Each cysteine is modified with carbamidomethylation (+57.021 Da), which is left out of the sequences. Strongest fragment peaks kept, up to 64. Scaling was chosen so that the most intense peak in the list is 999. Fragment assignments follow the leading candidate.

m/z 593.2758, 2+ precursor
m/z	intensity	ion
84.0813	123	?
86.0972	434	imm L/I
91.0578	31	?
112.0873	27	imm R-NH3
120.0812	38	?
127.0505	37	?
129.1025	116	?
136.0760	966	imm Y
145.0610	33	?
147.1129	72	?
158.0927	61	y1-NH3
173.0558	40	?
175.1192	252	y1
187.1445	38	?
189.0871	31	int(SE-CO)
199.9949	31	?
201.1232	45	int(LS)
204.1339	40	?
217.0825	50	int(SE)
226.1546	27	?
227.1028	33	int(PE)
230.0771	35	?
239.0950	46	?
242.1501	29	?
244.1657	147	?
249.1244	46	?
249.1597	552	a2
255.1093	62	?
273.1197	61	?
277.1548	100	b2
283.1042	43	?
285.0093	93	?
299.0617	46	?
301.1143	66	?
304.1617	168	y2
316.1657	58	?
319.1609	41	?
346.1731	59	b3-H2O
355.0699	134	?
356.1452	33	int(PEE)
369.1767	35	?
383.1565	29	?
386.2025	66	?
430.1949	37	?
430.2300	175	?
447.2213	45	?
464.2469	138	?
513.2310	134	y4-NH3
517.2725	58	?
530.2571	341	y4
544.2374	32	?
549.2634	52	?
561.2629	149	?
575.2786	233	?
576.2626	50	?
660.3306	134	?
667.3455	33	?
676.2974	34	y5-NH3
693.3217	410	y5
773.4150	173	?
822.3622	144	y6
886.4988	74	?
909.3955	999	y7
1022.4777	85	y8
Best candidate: YLSEYPEER
Confidence: almost certain, 99%
Mods: none; Monoisotopic mass: 1184.5350 Da; Precursor mass error: +1.8 ppm; Share of listed intensity explained: 62%; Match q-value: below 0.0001; Measured neutral mass: 1184.537 Da; Order taken from the database: P6-E7

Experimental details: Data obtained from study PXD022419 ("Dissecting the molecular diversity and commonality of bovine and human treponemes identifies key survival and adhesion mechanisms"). The sample: organism: Treponema phagedenis; material: cell pellet. Proteolytic enzyme: trypsin. The spectra were recorded on Q Exactive.